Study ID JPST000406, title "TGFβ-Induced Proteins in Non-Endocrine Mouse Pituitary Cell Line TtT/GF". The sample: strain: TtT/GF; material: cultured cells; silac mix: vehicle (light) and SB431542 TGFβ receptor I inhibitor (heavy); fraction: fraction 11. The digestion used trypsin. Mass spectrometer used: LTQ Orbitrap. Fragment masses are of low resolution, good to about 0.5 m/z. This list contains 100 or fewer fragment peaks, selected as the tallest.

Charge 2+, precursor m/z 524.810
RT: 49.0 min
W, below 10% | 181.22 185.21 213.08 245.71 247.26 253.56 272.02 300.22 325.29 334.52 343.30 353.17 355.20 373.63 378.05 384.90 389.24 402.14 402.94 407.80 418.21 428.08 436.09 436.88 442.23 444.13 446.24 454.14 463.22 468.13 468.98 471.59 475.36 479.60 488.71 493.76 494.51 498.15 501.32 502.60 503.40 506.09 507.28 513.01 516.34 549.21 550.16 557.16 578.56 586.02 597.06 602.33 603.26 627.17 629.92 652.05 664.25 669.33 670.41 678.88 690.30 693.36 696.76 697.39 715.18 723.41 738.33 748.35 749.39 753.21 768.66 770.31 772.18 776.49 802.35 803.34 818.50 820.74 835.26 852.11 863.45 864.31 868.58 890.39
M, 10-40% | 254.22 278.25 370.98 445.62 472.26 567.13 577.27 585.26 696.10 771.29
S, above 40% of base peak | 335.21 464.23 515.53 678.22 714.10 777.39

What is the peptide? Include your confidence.
GTIVTIEGPR[Label:13C(6)]
Confidence in the match: 99%

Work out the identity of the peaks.
- 181.22: y1
- 254.22: b3-H2O
- 272.02: b3
- 278.25: y2
- 335.21: y3
- 343.30: a4
- 353.17: b4-H2O
- 370.98: b4
- 436.88: y8-H2O^2
- 445.62: y8^2
- 454.14: b5-H2O
- 464.23: y4
- 472.26: b5
- 515.53: precursor-H2O^2
- 567.13: b6-H2O
- 577.27: y5
- 585.26: b6
- 678.22: y6
- 714.10: b7
- 715.18: b7 isotope
- 753.21: b8-H2O
- 771.29: b8
- 772.18: b8 isotope
- 777.39: y7
- 890.39: y8

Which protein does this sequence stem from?
S-methyl-5'-thioadenosine phosphorylase (Mtap, Q9CQ65), residues 167 to 176.

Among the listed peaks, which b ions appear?
b3, b4, b5, b6, b7 and b8.

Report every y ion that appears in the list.
y1, y2, y3, y4, y5, y6, y7 and y8.